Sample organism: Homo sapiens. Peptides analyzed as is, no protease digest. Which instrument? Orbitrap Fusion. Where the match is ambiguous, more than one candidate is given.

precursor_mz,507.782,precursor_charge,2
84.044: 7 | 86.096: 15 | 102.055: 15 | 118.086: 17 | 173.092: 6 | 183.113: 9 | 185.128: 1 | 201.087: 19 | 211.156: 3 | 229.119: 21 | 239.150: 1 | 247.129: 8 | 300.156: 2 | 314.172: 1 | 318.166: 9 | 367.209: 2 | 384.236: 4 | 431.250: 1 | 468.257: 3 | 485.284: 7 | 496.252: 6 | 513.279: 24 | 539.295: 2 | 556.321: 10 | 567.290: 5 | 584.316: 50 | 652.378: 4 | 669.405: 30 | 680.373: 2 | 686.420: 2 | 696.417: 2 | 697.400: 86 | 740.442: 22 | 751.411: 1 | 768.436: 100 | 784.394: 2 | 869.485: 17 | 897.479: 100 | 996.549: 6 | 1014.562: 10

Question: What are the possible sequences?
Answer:
1. RVQEAIAEV, almost certain, 99%

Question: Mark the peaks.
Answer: 118.086 = y1; 247.129 = y2; 318.166 = y3; 431.250 = y4; 384.236 = b3; 513.279 = b4; 584.316 = b5; 697.400 = b6; 768.436 = b7; 897.479 = b8; 229.119 = y2-H2O; 300.156 = y3-H2O; 239.150 = b2-NH3; 367.209 = b3-NH3; 496.252 = b4-NH3; 567.290 = b5-NH3; 680.373 = b6-NH3; 751.411 = b7-NH3; 485.284 = a4; 556.321 = a5; 669.405 = a6; 740.442 = a7; 869.485 = a8; 1014.562 = p; 173.092 = internal-EA-CO; 185.128 = internal-AI; 201.087 = internal-EA; 314.172 = internal-EAI; 84.044 = immonium E-H2O; 86.096 = immonium L/I; 102.055 = immonium E

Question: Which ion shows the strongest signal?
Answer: That's b7 at m/z 768.436, in other words the first 7 residues (RVQEAIA), charge 1+.

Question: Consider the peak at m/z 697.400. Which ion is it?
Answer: mz=697.400; ion=b6; description=the first 6 residues (RVQEAI), charge 1+

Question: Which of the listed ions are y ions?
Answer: y1, y2, y3 and y4.

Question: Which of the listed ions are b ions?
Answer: b3, b4, b5, b6, b7 and b8.